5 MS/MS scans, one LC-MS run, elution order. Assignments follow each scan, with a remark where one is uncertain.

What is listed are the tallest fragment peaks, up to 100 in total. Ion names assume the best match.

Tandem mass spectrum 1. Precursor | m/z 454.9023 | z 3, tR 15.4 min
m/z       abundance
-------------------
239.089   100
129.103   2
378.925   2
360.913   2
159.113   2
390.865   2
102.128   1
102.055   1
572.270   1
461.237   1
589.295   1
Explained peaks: 129.103 -> y1-H2O, 102.055 -> immonium E
Putative peptide: (ac)-MSSEVAARRDAK, 0.60
Neutral mass: 1361.685 Da

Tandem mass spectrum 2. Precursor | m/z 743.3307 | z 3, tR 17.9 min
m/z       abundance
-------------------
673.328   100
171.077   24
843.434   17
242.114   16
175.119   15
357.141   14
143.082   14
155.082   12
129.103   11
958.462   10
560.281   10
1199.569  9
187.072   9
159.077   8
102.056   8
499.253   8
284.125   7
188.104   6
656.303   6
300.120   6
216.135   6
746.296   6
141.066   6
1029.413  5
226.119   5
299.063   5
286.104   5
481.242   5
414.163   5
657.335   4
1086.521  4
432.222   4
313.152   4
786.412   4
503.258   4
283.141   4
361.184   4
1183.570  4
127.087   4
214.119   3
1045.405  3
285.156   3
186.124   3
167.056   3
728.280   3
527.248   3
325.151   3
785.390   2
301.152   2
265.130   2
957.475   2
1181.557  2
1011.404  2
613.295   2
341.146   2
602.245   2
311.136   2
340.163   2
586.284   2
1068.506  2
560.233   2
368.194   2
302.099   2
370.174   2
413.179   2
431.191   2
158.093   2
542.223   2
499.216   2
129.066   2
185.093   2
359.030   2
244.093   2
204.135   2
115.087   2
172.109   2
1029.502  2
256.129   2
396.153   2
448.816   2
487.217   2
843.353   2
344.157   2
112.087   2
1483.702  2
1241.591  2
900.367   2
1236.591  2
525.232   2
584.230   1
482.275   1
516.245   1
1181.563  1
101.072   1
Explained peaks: no ion series assigned
Putative peptide: no confident match
Neutral mass: 2226.970 Da

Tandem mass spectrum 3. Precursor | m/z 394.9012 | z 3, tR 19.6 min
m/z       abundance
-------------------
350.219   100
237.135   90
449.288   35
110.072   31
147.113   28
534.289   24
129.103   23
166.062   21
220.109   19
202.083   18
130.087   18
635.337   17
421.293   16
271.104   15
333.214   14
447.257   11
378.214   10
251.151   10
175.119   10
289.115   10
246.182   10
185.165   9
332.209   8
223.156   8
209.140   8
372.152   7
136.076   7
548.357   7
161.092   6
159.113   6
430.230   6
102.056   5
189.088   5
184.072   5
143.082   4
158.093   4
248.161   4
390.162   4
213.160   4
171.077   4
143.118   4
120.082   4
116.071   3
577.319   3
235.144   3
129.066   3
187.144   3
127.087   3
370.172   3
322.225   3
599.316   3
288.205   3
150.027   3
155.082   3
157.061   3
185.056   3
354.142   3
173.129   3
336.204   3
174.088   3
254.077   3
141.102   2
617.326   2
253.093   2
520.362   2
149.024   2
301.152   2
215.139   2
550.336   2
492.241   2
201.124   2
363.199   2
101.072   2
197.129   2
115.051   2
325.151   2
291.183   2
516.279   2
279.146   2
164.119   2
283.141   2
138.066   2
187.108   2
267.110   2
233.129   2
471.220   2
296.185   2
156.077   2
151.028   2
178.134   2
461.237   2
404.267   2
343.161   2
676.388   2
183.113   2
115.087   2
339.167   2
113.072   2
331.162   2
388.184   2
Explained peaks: 147.113 -> y1, 246.182 -> y2, 333.214 -> y3, 447.257 -> y4, 534.289 -> y5, 635.337 -> y6, 237.135 -> b2, 350.219 -> b3, 449.288 -> b4, 548.357 -> b5, 129.103 -> y1-H2O, 130.087 -> y1-NH3, 430.230 -> y4-NH3, 516.279 -> y5-H2O, 617.326 -> y6-H2O, 332.209 -> b3-H2O, 209.140 -> a2, 322.225 -> a3, 421.293 -> a4, 520.362 -> a5, 159.113 -> SV-CO internal, 161.092 -> TS-CO internal, 171.077 -> TS-H2O internal, 173.129 -> VT-CO internal, 174.088 -> SN-CO internal, 183.113 -> VT-H2O internal, 184.072 -> SN-H2O internal, 185.165 -> IV-CO internal, 187.108 -> SV internal, 189.088 -> TS internal, 201.124 -> VT internal, 202.083 -> SN internal, 213.160 -> IV internal, 223.156 -> HI-CO internal, 251.151 -> HI internal, 271.104 -> SNS-H2O internal, 283.141 -> NSV-H2O internal, 289.115 -> SNS internal, 301.152 -> NSV internal, 388.184 -> SNSV internal, 390.162 -> TSNS internal, 110.072 -> immonium H
Putative peptide: VHIVVTSNSVK, 0.99
Elemental formula: C52H91N15O16; Neutral mass: 1181.682 Da

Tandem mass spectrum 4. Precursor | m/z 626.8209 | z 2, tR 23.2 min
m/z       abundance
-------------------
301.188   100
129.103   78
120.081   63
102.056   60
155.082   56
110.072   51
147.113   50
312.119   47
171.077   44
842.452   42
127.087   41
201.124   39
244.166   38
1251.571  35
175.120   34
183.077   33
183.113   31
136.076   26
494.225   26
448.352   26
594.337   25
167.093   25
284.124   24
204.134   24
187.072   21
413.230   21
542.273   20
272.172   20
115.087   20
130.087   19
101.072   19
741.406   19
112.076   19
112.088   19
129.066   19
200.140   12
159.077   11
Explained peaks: 147.113 -> y1, 204.134 -> y2, 301.188 -> y3, 594.337 -> y6, 741.406 -> y7, 842.452 -> y8, 183.077 -> b2, 312.119 -> b3, 129.103 -> y1-H2O, 130.087 -> y1-NH3, 494.225 -> b5-H2O, 155.082 -> a2, 284.124 -> a3, 183.113 -> VT-H2O internal, 201.124 -> VT internal, 101.072 -> immonium Q, 102.056 -> immonium E, 110.072 -> immonium H, 120.081 -> immonium F
Putative peptide: (pyro)-QAEVTFVGHPGK, 0.99
Elemental formula: C57H85N15O17; Neutral mass: 1251.627 Da

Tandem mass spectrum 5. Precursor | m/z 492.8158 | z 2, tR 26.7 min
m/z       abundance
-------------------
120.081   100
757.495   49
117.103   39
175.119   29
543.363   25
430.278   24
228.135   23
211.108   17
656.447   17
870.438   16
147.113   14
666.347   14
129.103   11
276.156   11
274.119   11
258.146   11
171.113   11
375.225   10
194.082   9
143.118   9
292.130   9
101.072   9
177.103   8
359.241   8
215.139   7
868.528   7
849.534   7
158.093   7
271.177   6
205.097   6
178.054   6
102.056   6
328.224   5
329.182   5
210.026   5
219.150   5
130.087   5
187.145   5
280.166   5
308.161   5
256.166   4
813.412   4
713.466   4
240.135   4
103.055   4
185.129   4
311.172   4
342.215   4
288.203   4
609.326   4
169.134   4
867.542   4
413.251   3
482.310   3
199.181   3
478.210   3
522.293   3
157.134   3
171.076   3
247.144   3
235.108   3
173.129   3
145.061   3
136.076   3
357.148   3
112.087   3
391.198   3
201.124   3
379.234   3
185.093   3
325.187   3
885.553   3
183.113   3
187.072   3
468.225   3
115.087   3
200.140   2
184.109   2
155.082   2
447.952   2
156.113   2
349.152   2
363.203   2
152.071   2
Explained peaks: 175.119 -> y1, 288.203 -> y2, 359.241 -> y3, 430.278 -> y4, 543.363 -> y5, 656.447 -> y6, 757.495 -> y7, 885.553 -> y8, 228.135 -> b2, 329.182 -> b3, 158.093 -> y1-NH3, 271.177 -> y2-NH3, 342.215 -> y3-NH3, 413.251 -> y4-NH3, 867.542 -> y8-H2O, 868.528 -> y8-NH3, 211.108 -> b2-NH3, 311.172 -> b3-H2O, 200.140 -> a2, 256.166 -> LAA internal, 328.224 -> TLL internal, 101.072 -> immonium Q, 112.087 -> immonium R-NH3
Putative peptide: VQTLLAAIR, 0.99
Elemental formula: C44H81N13O12; Neutral mass: 983.617 Da

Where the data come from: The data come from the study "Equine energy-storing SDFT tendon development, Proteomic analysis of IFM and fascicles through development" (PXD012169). Source organism: Equus caballus. Sample details: material: superficial digital flexor tendon interfascicular matrix; time: 0 days (not weight-bearing). Cleaved with trypsin. The peptides were measured on Q Exactive.